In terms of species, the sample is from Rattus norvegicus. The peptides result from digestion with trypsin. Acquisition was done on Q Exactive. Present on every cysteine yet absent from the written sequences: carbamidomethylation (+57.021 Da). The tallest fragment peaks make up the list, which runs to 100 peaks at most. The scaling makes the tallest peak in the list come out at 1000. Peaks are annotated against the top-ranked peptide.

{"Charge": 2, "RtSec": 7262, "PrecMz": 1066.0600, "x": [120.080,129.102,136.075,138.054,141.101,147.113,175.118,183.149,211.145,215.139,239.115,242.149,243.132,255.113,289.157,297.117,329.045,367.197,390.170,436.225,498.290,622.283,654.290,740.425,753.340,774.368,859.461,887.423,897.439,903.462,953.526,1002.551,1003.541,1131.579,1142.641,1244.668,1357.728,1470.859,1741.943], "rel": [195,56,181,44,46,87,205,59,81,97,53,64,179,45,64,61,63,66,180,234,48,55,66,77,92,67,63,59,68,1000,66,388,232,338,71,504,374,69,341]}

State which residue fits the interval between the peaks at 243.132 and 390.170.
The interval measures 147.038 and matches methionine (M) with oxidation, residue mass 147.035.

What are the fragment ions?
y1 +R 175.118, y2 +N 289.157, y3 +F 436.225, y5 +AD 622.283, y8 +PAL 903.462, y9 +V 1002.551, y10 +E 1131.579, y11 +L 1244.668, y12 +L 1357.728, y13 +L 1470.859, y16 +PSS 1741.943, b2 +LE 243.132, b3 +M[Oxidation] 390.170, b7 774.368, a2 215.139, int PSSLL 498.290, immonium F 120.080

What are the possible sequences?
1) LEM[Oxidation]PSSLLLEVPALADFNR | 99%

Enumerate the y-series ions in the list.
y1, y2, y3, y5, y8, y9, y10, y11, y12, y13 and y16.